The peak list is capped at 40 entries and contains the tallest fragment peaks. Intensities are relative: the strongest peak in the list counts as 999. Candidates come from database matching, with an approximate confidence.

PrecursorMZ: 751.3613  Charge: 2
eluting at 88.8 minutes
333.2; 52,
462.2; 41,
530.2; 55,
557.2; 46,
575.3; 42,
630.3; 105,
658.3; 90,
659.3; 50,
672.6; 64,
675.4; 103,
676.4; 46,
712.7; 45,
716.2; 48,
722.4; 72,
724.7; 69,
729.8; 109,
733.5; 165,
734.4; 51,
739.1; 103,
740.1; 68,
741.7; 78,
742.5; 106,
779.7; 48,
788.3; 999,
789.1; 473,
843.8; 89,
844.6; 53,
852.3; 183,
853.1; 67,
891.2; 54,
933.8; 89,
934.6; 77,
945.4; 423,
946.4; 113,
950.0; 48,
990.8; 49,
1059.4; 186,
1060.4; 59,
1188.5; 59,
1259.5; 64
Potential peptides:
#1 EIAENPDSALEWK 0.99
Modified residues: none | Elemental formula: C66H100N16O24 | Calculated monoisotopic mass: 1500.7096 Da | Mass error: -1.1 ppm | Matched intensity: 33% | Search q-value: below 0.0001 | Neutral mass: 1500.708 Da
Annotation: y8+ at 945.4, y9+ at 1059.4, y6+ at 733.5, y8+ 13C at 946.4, prec-H2O++ at 742.5, y11++ at 630.3, y11+ at 1259.5, y9+ 13C at 1060.4, y10+ at 1188.5, y9++ at 530.2, y2+ at 333.2, y6+ 13C at 734.4, b5+ at 557.2, y4+ at 575.3, y3+ at 462.2

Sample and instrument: The biological material was derived from Magallana gigas. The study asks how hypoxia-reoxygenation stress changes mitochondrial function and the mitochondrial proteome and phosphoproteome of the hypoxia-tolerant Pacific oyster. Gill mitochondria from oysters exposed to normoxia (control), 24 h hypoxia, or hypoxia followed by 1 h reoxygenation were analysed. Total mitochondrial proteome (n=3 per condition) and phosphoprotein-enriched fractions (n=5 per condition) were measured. Conditions of this sample: material: gill mitochondria; extract: phosphoprotein-enriched mitochondrial proteins. Proteolysis: trypsin. The data were collected using CID fragmentation. The fragment scans are low resolution (about ±0.5 m/z).